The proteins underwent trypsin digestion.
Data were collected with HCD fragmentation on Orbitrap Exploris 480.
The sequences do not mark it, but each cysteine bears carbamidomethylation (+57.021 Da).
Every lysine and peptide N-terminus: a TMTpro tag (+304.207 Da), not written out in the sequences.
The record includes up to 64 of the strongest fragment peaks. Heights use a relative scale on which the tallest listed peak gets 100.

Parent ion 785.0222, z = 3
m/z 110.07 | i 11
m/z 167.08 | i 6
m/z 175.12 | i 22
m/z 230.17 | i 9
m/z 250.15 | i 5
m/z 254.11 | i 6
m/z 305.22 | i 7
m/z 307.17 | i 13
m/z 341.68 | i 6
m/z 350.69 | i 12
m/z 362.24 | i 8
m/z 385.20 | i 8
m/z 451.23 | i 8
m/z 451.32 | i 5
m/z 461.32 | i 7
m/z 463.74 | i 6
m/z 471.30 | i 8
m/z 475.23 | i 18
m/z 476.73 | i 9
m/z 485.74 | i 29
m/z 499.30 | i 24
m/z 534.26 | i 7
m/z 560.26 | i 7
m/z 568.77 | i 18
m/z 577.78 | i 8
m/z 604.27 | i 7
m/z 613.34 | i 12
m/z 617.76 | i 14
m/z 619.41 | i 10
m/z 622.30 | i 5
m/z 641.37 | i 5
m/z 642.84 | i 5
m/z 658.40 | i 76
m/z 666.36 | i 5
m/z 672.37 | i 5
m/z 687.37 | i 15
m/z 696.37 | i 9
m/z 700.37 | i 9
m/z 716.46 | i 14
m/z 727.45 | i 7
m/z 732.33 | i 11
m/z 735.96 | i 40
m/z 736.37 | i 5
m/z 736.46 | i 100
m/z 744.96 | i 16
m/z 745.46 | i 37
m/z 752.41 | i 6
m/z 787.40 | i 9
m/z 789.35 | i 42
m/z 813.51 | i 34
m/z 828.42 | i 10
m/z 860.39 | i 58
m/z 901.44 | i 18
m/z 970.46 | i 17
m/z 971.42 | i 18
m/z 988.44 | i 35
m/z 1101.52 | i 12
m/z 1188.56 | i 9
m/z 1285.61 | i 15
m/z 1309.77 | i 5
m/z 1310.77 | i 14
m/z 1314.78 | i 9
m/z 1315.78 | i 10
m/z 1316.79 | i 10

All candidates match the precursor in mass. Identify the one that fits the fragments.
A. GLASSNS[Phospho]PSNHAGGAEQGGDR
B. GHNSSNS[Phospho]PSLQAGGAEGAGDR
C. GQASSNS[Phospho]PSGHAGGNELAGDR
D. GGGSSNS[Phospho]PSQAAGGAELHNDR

Option B: GHNSSNS[Phospho]PSLQAGGAEGAGDR. b and y ion matches: 4 for A, 20 for B, 2 for C and 2 for D.

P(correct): 99%
Fragment ions: y(1) = 175.12, y(5) = 475.23, y(6) = 604.27, y(8) = 732.33, y(9) = 789.35, y(10) = 860.39, y(11) = 988.44, y(12) = 1101.52, y(13) = 1188.56, y(14) = 1285.61, b(1) = 362.24, b(2) = 499.30, b(2)++ = 250.15, b(3) = 613.34, b(3)++ = 307.17, b(4) = 700.37, b(4)++ = 350.69, b(5) = 787.40, b(6) = 901.44, b(6)++ = 451.23, y(11)-NH3 = 971.42, b(4)-H2O++ = 341.68, b(5)-H2O++ = 385.20, b(7)-H3PO4 = 970.46, b(7)-H3PO4++ = 485.74, b(8)-H3PO4++ = 534.26, b(9)-H3PO4++ = 577.78, b(9)-H2O++ = 617.76, a(2) = 471.30, a(4) = 672.37, H immonium = 110.07, intact tag = 305.22